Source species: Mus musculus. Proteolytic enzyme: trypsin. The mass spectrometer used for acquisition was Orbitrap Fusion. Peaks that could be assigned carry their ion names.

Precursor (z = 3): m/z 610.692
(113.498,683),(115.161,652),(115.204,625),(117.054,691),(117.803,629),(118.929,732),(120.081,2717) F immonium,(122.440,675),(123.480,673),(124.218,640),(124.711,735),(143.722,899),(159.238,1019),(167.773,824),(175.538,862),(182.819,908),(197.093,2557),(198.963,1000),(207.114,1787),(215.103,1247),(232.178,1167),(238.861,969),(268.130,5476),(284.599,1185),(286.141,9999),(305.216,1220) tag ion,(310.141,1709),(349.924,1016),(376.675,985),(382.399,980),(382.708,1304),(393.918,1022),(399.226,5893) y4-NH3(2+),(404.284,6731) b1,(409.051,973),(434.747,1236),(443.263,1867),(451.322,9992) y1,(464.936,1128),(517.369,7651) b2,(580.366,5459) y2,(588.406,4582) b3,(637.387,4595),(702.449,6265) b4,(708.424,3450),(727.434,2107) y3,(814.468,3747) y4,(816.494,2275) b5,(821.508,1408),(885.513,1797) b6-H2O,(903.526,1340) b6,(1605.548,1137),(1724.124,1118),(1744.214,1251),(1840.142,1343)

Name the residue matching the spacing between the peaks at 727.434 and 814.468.
They sit 87.034 apart, and that matches serine (S) (residue mass 87.032).

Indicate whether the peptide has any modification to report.
Yes, list a TMTpro tag on the N-terminus and a TMTpro tag on K11.

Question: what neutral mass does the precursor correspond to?
The value is 1829.054 Da, the product of (m/z − 1.00728) and 3.

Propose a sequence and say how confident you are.
[TMTpro]-VLANNSLSFEK[TMTpro] 99%

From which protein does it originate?
Signal recognition particle subunit SRP72 (Srp72, F8VQC1), residues 74 to 84.